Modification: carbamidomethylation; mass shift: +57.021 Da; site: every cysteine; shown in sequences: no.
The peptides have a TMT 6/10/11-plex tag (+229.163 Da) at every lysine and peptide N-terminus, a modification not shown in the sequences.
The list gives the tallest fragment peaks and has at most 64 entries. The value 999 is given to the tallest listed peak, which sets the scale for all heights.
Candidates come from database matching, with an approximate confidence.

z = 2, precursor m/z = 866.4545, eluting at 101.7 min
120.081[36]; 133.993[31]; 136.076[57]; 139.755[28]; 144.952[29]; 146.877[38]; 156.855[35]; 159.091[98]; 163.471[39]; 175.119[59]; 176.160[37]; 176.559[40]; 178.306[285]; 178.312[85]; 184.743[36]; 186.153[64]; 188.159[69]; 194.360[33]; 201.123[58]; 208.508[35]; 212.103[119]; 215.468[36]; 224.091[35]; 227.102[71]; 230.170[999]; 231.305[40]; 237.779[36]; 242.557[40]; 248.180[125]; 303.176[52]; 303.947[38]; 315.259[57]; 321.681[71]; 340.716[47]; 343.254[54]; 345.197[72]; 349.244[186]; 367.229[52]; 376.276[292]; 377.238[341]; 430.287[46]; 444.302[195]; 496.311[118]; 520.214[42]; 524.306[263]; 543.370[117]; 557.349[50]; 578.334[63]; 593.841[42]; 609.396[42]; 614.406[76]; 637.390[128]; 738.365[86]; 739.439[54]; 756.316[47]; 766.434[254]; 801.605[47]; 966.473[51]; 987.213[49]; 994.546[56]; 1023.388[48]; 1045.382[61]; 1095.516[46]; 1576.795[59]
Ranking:
  FFIEVECSDK (confidence 0.99)
Modified residues: only the fixed ones
Elemental formula: C73[13C]8H124N14[15N]2O23S
Calculated mass: 1730.8955 Da
Cleavages seen: 7 of 9
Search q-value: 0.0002
Organism: Mus musculus
Cleavage: one end was not made by the enzyme
Identified fragments:
120.081[36] (imm(F)); 133.993[31] (?); 136.076[57] (?); 139.755[28] (?); 144.952[29] (?); 146.877[38] (?); 156.855[35] (?); 159.091[98] (?); 163.471[39] (?); 175.119[59] (?); 176.160[37] (?); 176.559[40] (?); 178.306[285] (?); 178.312[85] (?); 184.743[36] (?); 186.153[64] (?); 188.159[69] (?); 194.360[33] (?); 201.123[58] (?); 208.508[35] (?); 212.103[119] (?); 215.468[36] (?); 224.091[35] (?); 227.102[71] (?); 230.170[999] (whole tag); 231.305[40] (?); 237.779[36] (?); 242.557[40] (?); 248.180[125] (?); 303.176[52] (?); 303.947[38] (?); 315.259[57] (?); 321.681[71] (?); 340.716[47] (?); 343.254[54] (?); 345.197[72] (?); 349.244[186] (a(1)); 367.229[52] (?); 376.276[292] (y(1)); 377.238[341] (b(1)); 430.287[46] (?); 444.302[195] (?); 496.311[118] (a(2)); 520.214[42] (?); 524.306[263] (b(2)); 543.370[117] (?); 557.349[50] (?); 578.334[63] (y(3)); 593.841[42] (?); 609.396[42] (a(3)); 614.406[76] (?); 637.390[128] (b(3)); 738.365[86] (y(4)); 739.439[54] (?); 756.316[47] (?); 766.434[254] (b(4)); 801.605[47] (?); 966.473[51] (y(6)); 987.213[49] (?); 994.546[56] (b(6)); 1023.388[48] (?); 1045.382[61] (?); 1095.516[46] (y(7)); 1576.795[59] (?)

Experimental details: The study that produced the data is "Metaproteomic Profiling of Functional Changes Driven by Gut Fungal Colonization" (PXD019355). Organism(s): Mus musculus. Proteins were proteolysed with trypsin. Tandem mass spectra were obtained on Orbitrap Fusion Lumos by means of HCD fragmentation.